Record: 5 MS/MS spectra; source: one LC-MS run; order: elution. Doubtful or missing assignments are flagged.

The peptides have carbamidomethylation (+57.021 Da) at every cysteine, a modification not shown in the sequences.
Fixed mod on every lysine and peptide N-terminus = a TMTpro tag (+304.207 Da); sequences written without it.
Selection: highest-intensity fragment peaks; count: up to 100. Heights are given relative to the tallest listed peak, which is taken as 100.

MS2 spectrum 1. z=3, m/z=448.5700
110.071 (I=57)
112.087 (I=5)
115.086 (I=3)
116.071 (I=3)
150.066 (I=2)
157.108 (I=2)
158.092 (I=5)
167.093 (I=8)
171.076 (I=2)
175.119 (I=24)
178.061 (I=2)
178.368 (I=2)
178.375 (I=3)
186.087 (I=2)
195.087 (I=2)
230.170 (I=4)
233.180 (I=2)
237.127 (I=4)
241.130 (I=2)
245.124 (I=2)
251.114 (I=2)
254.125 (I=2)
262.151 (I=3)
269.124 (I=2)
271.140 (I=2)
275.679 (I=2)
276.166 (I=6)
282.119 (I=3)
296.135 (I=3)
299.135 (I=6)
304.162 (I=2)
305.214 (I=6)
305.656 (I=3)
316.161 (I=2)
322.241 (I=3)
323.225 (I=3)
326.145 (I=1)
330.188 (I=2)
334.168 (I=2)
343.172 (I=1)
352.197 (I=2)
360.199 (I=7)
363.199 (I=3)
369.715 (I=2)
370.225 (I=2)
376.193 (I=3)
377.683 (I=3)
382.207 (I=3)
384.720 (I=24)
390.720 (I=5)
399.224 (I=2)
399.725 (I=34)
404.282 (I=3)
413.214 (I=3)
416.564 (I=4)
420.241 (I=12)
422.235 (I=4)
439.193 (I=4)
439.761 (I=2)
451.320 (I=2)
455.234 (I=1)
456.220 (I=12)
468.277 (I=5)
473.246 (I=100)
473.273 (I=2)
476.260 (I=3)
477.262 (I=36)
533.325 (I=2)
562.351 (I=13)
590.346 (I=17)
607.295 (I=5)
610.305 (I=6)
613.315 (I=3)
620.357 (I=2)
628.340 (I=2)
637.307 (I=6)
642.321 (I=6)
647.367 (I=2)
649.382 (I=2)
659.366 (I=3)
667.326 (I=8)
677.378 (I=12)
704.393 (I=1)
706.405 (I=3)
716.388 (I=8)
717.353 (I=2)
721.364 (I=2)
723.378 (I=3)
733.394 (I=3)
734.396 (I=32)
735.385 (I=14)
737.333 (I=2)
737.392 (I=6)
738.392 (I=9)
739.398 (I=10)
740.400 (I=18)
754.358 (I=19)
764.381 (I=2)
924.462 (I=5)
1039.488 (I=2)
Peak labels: y1 +R 175.12 | y3 +GQ 360.20 | y4 +P[Oxidation] 473.25 | y4²⁺ 237.13 | y5 +H 610.31 | y5²⁺ 305.66 | y6 +G 667.33 | y6²⁺ 334.17 | y7 +S 754.36 | y7²⁺ 377.68 | y9 +GI 924.46 | b1 +D 420.24 | b2 +G 477.26 | b3 +I 590.35 | b4 +S 677.38 | b5 +G 734.40 | y1-H2O 157.11 | y1-NH3 158.09 | y3-NH3 343.17 | y4-H2O 455.23 | y4-NH3 456.22 | y7-NH3 737.33 | b4-H2O 659.37 | b5-H2O 716.39 | a3 562.35 | a4 649.38 | a5 706.41 | internal GH-CO 167.09 | internal P[Oxidation]G 171.08 | internal GQ 186.09 | internal GH 195.09 | internal HP[Oxidation] 251.11 | internal SGH 282.12 | internal P[Oxidation]GQ 299.14 | imm(H) 110.07 | imm(R-NH3) 112.09 | tag ion 305.21
ID: DGISGHP[Oxidation]GQR
Probability correct: 75%
Not ruled out: something unlisted, 25%

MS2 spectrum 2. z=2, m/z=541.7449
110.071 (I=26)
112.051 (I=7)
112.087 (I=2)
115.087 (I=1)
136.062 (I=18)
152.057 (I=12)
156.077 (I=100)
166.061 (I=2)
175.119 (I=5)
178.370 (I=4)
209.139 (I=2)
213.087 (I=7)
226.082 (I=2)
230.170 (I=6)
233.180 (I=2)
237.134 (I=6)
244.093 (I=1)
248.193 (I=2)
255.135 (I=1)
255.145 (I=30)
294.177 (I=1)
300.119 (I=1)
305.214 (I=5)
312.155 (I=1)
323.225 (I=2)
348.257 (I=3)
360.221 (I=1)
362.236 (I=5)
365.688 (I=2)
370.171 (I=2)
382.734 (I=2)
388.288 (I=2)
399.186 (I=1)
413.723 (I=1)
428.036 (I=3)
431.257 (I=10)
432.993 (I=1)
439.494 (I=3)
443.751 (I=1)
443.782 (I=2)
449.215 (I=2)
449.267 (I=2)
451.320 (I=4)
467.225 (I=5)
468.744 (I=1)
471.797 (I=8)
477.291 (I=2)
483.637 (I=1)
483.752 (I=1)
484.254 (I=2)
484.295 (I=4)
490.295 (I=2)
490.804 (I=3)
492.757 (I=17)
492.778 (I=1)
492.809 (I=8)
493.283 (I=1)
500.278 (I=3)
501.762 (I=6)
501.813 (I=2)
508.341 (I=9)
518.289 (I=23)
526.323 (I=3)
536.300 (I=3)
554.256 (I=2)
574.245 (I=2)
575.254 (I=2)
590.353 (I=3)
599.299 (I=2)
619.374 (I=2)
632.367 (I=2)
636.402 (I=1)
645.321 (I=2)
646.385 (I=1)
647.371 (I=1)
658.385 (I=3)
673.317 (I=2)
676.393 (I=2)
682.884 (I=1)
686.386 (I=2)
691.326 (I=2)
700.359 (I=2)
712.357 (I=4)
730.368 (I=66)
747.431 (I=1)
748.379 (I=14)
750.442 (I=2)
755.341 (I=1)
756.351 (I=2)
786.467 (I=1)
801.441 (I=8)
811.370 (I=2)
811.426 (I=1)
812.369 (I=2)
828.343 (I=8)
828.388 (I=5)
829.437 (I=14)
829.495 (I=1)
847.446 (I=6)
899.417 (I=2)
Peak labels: y1 +H 156.08 | y2 +V 255.15 | y3 +D 370.17 | y4 +P 467.23 | b1 +G 362.24 | b2 +S 449.27 | b5 +S[Phospho]PD 828.34 | y2-H2O 237.13 | y4-H2O 449.22 | b2-H2O 431.26 | b3-H3PO4 518.29 | b5-H3PO4 730.37 | b6-H3PO4 829.44 | prec-H3PO4²⁺ 492.76 | internal PD 213.09 | internal PDV 312.16 | imm(H) 110.07 | tag ion 305.21
ID: GSS[Phospho]PDVH
Probability correct: 70%
Not ruled out: GS[Phospho]SPDVH, 25%
These differ only in where the modification sits.
Protein match: Caveolae-associated protein 1 (Cavin1, O54724) | Taxon: Mus musculus

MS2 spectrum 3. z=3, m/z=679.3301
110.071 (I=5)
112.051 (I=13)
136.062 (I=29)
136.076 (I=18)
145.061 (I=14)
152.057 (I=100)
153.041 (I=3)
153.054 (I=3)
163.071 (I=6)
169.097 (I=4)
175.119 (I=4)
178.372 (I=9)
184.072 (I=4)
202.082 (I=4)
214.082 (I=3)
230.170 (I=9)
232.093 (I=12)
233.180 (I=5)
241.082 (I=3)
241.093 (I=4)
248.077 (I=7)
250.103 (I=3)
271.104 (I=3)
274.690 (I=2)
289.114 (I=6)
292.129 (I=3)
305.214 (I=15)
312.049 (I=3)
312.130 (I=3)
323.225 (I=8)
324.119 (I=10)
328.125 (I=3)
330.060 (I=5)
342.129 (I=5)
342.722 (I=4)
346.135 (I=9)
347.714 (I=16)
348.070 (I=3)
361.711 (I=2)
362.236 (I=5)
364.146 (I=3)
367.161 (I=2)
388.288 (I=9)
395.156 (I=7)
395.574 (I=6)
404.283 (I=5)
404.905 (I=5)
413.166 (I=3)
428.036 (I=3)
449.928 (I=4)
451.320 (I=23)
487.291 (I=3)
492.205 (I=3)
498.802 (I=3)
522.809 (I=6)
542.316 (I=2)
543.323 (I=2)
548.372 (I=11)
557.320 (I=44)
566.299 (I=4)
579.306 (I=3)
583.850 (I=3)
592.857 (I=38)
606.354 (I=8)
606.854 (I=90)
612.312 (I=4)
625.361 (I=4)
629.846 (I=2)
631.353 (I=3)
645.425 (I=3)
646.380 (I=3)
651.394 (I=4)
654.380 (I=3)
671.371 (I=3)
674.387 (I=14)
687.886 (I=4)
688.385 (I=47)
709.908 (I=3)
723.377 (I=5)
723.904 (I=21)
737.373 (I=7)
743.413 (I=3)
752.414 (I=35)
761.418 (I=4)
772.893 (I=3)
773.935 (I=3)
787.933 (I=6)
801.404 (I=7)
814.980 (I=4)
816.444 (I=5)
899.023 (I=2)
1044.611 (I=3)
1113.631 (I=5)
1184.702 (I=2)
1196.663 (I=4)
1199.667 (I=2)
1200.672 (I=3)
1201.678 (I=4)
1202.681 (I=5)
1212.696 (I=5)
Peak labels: y2 +GS 163.07 | y3 +S 250.10 | y5 +GG 364.15 | y7 +GA 492.21 | b1 +V 404.28 | b7²⁺ 487.29 | b8 +A 1044.61 | b8²⁺ 522.81 | b11²⁺ +S[Phospho]VY 737.37 | b12²⁺ +A 772.89 | b13²⁺ +G 801.40 | y2-H2O 145.06 | y3-H2O 232.09 | y4-H2O 289.11 | y5-H2O 346.14 | b9-H3PO4 1113.63 | b9-H3PO4²⁺ 557.32 | b10-H3PO4 1212.70 | b10-H3PO4²⁺ 606.85 | b11-H3PO4²⁺ 688.39 | b12-H3PO4²⁺ 723.90 | b13-H3PO4²⁺ 752.41 | b14-H3PO4²⁺ 787.93 | b15-H3PO4²⁺ 816.44 | internal PA 169.10 | internal GGS-H2O 184.07 | internal GGS 202.08 | internal YAG 292.13 | imm(Y) 136.08 | tag ion 305.21
ID: VRPASSAAS[Phospho]VYAGAGGSGS
Probability correct: 99%
Chemical formula: C76[13C]7H136N23[15N]2O32P | Share of listed intensity explained: 44% | Protein match: Keratin, type I cytoskeletal 18 (Krt18, P05784) | Taxon: Mus musculus

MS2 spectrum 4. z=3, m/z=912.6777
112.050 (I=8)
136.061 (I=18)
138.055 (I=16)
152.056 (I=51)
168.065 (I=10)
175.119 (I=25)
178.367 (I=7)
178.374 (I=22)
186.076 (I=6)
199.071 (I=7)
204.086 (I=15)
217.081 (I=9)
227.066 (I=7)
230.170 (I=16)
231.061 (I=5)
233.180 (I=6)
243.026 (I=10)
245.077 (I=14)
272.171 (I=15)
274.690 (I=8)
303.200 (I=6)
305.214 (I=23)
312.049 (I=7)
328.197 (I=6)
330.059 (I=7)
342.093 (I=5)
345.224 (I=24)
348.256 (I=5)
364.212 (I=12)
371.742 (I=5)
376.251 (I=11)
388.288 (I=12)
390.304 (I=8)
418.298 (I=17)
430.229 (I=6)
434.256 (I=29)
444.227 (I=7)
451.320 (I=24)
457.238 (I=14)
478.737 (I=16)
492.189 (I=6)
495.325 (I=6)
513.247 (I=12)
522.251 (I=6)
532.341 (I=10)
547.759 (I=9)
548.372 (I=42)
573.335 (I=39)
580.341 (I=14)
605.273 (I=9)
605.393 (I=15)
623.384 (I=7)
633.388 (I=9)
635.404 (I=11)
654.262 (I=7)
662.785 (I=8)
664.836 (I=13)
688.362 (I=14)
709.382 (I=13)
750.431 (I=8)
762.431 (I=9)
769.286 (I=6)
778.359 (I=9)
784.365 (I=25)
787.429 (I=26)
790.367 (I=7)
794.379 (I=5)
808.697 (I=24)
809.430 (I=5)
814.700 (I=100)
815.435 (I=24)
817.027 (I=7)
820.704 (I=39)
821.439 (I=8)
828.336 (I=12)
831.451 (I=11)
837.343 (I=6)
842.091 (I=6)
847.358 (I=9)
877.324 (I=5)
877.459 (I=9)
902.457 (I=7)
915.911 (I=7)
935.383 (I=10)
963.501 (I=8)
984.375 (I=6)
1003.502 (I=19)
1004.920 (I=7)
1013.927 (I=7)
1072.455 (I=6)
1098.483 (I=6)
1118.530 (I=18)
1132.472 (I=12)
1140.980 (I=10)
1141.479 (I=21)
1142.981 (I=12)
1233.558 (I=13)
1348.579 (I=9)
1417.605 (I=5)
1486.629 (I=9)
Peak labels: y1 +R 175.12 | y3 +GL 345.22 | y5 +VE 573.34 | y6 +D 688.36 | y7 +V 787.43 | y8 +D 902.46 | y9 +T 1003.50 | y10 +D 1118.53 | y11 +D 1233.56 | y12 +D 1348.58 | b1 +E 434.26 | b3²⁺ +HR 364.21 | b4²⁺ +C 444.23 | y3-NH3 328.20 | y4-NH3 457.24 | y13-H3PO4 1417.61 | b5-H3PO4²⁺ 478.74 | tag ion 305.21
ID: EHRCS[Phospho]S[Phospho]S[Phospho]DDDTDVDVEGLR
Probability correct: 99%
Chemical formula: C92[13C]7H162N29[15N]2O51P3S | Share of listed intensity explained: 23% | Protein match: Pre-B-cell leukemia transcription factor-interacting protein 1 (Pbxip1, Q3TVI8) | Taxon: Mus musculus

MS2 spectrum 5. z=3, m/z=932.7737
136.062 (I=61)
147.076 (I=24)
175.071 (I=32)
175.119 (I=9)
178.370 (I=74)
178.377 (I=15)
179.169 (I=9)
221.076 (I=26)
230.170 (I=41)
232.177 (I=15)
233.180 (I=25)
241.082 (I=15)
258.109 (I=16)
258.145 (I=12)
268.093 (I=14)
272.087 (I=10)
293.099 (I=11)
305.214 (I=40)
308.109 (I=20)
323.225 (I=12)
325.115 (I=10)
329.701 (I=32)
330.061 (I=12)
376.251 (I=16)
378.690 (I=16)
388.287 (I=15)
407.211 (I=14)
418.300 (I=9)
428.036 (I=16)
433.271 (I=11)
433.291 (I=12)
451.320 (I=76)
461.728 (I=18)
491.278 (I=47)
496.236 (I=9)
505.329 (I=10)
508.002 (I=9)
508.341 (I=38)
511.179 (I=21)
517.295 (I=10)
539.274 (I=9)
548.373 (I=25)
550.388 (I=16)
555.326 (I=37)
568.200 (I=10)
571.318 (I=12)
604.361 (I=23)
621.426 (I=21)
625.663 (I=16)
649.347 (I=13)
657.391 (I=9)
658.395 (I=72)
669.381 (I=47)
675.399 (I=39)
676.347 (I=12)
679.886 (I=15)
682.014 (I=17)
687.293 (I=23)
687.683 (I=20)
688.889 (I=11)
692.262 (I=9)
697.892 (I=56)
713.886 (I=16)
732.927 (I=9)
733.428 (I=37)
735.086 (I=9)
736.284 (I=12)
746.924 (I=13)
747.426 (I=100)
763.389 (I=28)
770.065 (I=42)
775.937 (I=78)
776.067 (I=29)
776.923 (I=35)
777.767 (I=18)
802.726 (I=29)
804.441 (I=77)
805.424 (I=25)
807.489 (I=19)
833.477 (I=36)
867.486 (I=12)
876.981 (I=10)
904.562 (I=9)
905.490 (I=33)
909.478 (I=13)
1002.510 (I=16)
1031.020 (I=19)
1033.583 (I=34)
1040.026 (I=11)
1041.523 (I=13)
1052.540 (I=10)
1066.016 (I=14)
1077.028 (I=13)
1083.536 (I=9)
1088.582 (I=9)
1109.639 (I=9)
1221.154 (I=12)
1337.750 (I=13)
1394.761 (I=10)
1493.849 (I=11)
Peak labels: y2 +SD 221.08 | y3 +S 308.11 | b1 +Q 433.27 | b2²⁺ +K 433.29 | b4 +ED 1109.64 | b4²⁺ 555.33 | b6 +VE 1337.75 | b6²⁺ 669.38 | b7²⁺ +G 697.89 | b8 +V 1493.85 | b8²⁺ 747.43 | b9²⁺ +G 775.94 | b7-H2O²⁺ 688.89 | b15-H3PO4²⁺ 1040.03 | tag ion 305.21
ID: QKEDVEGVGTS[Phospho]DGEGAAGLSSD
Probability correct: 55%
Not ruled out: QKEDVEGVGT[Phospho]SDGEGAAGLSSD, 30%
These differ only in where the modification sits.
Protein match: Anaphase-promoting complex subunit CDC26 (Cdc26, Q99JP4) | Taxon: Mus musculus

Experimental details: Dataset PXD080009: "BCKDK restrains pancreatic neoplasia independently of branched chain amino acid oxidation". The sample originates from Mus musculus. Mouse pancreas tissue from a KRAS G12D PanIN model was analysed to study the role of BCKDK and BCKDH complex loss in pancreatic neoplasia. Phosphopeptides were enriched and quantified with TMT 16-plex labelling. Experimental condition: material: pancreas tissue; extract: phosphopeptide enrichment (Fe-NTA). For digestion, trypsin was used. Instrument and fragmentation method: Orbitrap Fusion Lumos, HCD.